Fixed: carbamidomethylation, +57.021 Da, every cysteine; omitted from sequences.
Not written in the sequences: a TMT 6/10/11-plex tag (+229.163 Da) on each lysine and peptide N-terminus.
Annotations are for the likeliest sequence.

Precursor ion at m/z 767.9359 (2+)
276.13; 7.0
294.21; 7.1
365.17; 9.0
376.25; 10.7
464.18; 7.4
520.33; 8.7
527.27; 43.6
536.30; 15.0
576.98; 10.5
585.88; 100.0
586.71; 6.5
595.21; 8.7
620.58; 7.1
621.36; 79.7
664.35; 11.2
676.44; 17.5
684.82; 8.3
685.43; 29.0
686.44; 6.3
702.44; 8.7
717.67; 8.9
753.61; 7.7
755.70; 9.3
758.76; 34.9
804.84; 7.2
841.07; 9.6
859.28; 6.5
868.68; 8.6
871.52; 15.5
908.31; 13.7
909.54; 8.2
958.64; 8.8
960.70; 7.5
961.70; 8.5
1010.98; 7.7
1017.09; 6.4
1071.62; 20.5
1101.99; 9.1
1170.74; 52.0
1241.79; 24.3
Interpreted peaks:
1170.74 b9
758.76 prec-H2O^2+
1241.79 b10
1071.62 b8
871.52 b6
664.35 y6
365.17 y3
958.64 b7
464.18 y4
294.21 y2
276.13 y2-H2O
Proposed peptides:
  ASEQILSLVAQF, high
Formula: C67[13C]4H116N15[15N]O21 | Calculated mass: 1533.8605 Da | Share of listed intensity explained: 29% | Bonds covered: 5 of 11 | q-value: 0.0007 | Source protein: Malonyl-CoA decarboxylase, mitochondrial (Mlycd, Q920F5) | Residues: 475-486

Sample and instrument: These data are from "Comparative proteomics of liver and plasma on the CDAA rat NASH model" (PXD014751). The sample originates from Rattus norvegicus. Recorded for this sample: strain: Han Wistar (RjHan:WI); time: 12 weeks on diet; diet: CDAA and CSAA animals mixed in one TMT plex. Digestion protease: trypsin. Peptides were fragmented with CID and the spectra were recorded on Orbitrap Fusion Lumos. MS2 resolution: low (0.5 m/z tolerance).